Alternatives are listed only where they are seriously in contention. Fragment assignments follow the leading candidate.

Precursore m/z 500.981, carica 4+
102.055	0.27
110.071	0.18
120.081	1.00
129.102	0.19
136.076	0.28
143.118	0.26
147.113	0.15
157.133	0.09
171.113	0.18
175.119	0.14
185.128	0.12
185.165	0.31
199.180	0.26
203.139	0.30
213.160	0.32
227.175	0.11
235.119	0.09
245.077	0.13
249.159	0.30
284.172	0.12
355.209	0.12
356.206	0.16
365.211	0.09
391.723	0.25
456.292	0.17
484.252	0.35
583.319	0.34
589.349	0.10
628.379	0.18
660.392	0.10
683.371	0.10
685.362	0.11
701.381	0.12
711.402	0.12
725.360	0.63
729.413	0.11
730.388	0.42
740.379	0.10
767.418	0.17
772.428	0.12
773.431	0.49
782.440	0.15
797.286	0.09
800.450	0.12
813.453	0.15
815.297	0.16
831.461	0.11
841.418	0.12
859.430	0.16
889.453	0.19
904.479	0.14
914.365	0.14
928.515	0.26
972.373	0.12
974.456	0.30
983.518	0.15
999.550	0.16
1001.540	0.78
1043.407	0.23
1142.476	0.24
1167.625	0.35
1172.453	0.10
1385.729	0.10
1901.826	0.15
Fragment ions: y1 = 147.113; y2 = 284.172; y3 = 355.209; y4 = 484.252; y5 = 583.319; y6 = 730.388; y7 = 859.430; y8 = 974.456; y17 = 1901.826; b2 = 171.113; b9 = 914.365; b11 = 1142.476; y1-H2O = 129.102; y7-H2O = 841.418; a2 = 143.118; immonium E = 102.055; immonium H = 110.071; immonium F = 120.081
Candidate: VAM(+15.99)GHEGESLDEFVEAHK
Certainty: 99%
PTMs: oxidation on M3 | Formula: C85H129N23O31S | Theoretical neutral mass: 1999.8946 Da | Cleavages seen: 11 of 17 | Observed mass: 1999.895 Da | Order not shown by the fragments: M3-S9

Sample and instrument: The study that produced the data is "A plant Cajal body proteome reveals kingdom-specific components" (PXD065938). The sample comes from Nicotiana benthamiana. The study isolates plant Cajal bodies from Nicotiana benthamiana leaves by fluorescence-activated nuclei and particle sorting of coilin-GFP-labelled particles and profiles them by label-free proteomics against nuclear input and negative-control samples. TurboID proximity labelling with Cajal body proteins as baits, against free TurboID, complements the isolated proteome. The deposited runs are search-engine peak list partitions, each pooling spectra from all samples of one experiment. Experimental condition: material: leaf nuclear fractions and isolated Cajal bodies; extract: fluorescence-activated sorted nuclei and particles, crosslink reversed; method: label-free, Orbitrap Exploris 480, top20 HCD; pooled peak list. Proteins were proteolysed with trypsin. Where isotope peaks gave a fragment's charge, it was converted to its singly charged m/z.